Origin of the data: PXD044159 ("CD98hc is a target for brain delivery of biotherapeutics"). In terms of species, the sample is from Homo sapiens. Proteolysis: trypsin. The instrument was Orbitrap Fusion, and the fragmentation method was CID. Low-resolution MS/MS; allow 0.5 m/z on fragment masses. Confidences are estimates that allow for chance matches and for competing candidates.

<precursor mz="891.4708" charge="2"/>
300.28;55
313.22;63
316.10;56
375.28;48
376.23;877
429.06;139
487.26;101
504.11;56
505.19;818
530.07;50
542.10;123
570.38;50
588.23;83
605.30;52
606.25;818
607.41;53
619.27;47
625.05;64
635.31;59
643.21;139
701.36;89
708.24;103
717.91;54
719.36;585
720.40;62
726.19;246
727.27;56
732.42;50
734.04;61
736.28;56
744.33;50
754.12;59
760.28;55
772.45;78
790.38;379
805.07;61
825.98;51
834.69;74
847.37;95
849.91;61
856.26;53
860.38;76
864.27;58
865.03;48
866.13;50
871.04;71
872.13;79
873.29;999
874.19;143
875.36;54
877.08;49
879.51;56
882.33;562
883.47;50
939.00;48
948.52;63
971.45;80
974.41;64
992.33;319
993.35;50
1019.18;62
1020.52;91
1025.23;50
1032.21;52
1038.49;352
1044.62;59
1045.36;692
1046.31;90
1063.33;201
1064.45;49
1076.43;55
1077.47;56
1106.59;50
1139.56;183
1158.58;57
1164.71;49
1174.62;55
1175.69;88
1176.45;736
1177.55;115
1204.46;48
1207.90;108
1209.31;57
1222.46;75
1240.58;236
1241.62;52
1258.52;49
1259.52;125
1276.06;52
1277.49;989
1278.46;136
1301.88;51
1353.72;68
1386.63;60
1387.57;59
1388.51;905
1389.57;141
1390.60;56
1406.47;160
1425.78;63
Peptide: [Acetyl]-AEGEITTFTALTEK[TMT6plex] (confident)
Modified residues: acetylation on the N-terminus and a TMT 6/10/11-plex tag on K14
Chemical formula: C76[13C]4H129N16[15N]O28
Backbone bonds with an ion: 9 of 13
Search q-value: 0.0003
Stretches of unproven order: A1-E4, F8-T9
Fragment matches:
- 376.23: y(1)
- 505.19: y(2)
- 606.25: y(3)
- 719.36: y(4)
- 790.38: y(5)
- 1038.49: y(7)
- 1139.56: y(8)
- 1240.58: y(9)
- 1353.72: y(10)
- 429.06: b(4)
- 542.10: b(5)
- 643.21: b(6)
- 744.33: b(7)
- 992.33: b(9)
- 1063.33: b(10)
- 1176.45: b(11)
- 1277.49: b(12)
- 1406.47: b(13)
- 487.26: y(2)-H2O
- 588.23: y(3)-H2O
- 701.36: y(4)-H2O
- 772.45: y(5)-H2O
- 1020.52: y(7)-H2O
- 726.19: b(7)-H2O
- 873.29: b(8)-H2O
- 974.41: b(9)-H2O
- 1045.36: b(10)-H2O
- 1259.52: b(12)-H2O
- 1388.51: b(13)-H2O
- 882.33: p-H2O++
- 607.41: y(3) isotope
- 720.40: y(4) isotope
- 727.27: b(7)-H2O isotope
- 874.19: b(8)-H2O isotope
- 993.35: b(9) isotope
- 1046.31: b(10)-H2O isotope
- 1064.45: b(10) isotope
- 1177.55: b(11) isotope
- 1241.62: y(9) isotope
- 1278.46: b(12) isotope
- 1389.57: b(13)-H2O isotope